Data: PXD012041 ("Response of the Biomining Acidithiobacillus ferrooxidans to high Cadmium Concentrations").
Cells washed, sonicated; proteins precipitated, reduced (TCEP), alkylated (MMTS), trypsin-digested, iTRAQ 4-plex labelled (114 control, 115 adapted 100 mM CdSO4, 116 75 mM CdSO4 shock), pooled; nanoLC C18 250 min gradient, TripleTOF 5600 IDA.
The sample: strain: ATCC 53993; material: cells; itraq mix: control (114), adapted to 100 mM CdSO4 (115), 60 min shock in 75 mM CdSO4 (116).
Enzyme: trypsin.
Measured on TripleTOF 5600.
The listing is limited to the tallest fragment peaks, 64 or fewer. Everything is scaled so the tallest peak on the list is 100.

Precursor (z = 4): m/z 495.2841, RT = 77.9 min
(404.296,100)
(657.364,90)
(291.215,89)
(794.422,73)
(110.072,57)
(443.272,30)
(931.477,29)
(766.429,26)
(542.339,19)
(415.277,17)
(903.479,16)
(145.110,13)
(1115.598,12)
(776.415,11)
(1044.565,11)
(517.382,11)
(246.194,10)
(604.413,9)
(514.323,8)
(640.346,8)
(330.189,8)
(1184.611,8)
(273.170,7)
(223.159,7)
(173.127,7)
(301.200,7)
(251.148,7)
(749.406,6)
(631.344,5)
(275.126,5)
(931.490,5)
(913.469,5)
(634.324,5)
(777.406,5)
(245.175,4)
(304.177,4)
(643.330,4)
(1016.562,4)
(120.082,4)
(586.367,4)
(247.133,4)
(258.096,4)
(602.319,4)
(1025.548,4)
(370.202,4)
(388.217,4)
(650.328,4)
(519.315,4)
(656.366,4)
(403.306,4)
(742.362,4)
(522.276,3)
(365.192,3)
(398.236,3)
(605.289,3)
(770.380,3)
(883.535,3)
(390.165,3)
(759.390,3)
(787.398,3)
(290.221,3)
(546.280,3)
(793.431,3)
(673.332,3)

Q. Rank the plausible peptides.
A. (+144.10)-QGLVDHHLASTASILK(+144.10)
Match confidence: 99%
Also possible: none in contention

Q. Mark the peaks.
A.
- imm. H, 110.072
- intact tag, 145.110
- a1, 245.175
- int HL, 251.148
- b1, 273.170
- int HH, 275.126
- y1, 291.215
- b2, 330.189
- y2, 404.296
- a3, 415.277
- b3, 443.272
- y3, 517.382
- b4, 542.339
- y4, 604.413
- b5-NH3, 640.346
- b11-H2O++, 643.330
- b5, 657.364
- a6, 766.429
- b6-H2O, 776.415
- b6-NH3, 777.406
- b6, 794.422
- b7-H2O, 913.469
- b7, 931.490
- b8, 1044.565
- b9, 1115.598
- b10-H2O, 1184.611

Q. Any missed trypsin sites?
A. No, none.

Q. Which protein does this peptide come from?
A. phospholipase C (DN052_14520, A0A2W1KLD3), residues 472 to 487; it is shared, with other genes numbering 1.